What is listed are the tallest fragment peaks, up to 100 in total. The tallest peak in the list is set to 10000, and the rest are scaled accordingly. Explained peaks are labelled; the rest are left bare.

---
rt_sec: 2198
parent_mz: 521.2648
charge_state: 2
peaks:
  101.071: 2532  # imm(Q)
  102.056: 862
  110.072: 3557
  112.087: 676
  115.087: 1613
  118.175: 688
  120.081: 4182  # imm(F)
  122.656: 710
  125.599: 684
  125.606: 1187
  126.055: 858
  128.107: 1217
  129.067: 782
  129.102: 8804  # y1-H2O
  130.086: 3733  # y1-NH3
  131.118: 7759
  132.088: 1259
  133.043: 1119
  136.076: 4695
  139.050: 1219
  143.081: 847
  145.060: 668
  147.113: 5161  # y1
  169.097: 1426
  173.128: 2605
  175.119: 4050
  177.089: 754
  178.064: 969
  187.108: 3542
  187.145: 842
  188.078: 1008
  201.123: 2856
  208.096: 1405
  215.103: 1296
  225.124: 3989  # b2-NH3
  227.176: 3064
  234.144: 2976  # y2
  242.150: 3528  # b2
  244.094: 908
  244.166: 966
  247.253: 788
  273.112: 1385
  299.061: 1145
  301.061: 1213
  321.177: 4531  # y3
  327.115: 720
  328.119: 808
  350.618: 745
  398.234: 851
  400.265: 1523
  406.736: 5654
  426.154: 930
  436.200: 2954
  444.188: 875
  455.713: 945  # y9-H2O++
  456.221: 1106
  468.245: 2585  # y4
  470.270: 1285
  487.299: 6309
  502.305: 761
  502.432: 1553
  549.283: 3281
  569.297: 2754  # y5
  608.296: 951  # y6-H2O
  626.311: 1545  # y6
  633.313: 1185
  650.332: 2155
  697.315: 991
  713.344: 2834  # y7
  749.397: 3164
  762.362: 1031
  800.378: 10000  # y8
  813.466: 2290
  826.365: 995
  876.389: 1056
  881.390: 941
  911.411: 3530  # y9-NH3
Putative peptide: IQSSGTFSSK
Match probability: 0.99
Modified residues: none
Precursor error: +1.2 ppm
Share of listed intensity explained: 38%
Cleavages seen: 8 of 9
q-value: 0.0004
From protein: Alpha-2-macroglobulin (A2M, P01023)
Taxon: Homo sapiens
Measured neutral mass: 1040.515 Da
Cleavage: one end was not made by the enzyme

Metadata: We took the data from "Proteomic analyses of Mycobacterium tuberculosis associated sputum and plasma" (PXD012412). The study covers Mycobacterium tuberculosis and Homo sapiens. Proteomic survey of sputum and blood plasma from people with active tuberculosis, latent tuberculosis and healthy individuals, aiming to find biomarkers that distinguish infection outcomes. Sample details: extract: FASP tryptic digest. Digestion of the proteins employed trypsin. Note that the data were acquired on Q Exactive with HCD fragmentation.